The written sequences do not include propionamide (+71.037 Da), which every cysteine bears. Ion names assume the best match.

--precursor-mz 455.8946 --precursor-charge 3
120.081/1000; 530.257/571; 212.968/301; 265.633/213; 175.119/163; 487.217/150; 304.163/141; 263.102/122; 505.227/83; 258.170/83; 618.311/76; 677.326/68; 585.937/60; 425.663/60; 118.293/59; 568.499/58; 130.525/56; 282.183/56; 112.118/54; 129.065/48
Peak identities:
y1+	175.12
y2+	304.16
y4+	530.26
y4++	265.63
y5+	677.33
b4+	505.23
b5+	618.31
b4-H2O+	487.22
internal FD	263.10
F immonium	120.08
Hits:
1) EIFDIAFPEER, almost certain
Modifications: none
Theoretical neutral mass: 1364.6612 Da
Precursor error: +0.5 ppm
Matched intensity: 76%
Cleavages seen: 6 of 10
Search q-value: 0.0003
Protein match: Lon protease homolog, mitochondrial (LONP1, Q59HJ6)
Position in protein: 943-953
Taxon: Bos taurus
Neutral mass: 1364.662 Da
Stretches of unproven order: E1-D4, P8-E9

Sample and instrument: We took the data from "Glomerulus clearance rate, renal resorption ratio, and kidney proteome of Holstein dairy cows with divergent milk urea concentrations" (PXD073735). This sample is of Bos taurus origin. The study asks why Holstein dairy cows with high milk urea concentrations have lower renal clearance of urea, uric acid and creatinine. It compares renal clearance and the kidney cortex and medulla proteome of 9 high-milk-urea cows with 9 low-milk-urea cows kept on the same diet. Experimental condition: strain: German Holstein; material: kidney cortex and medulla; medium: total mixed ration, 15% crude protein. The peptides result from digestion with trypsin. These spectra were measured on Q Exactive HF.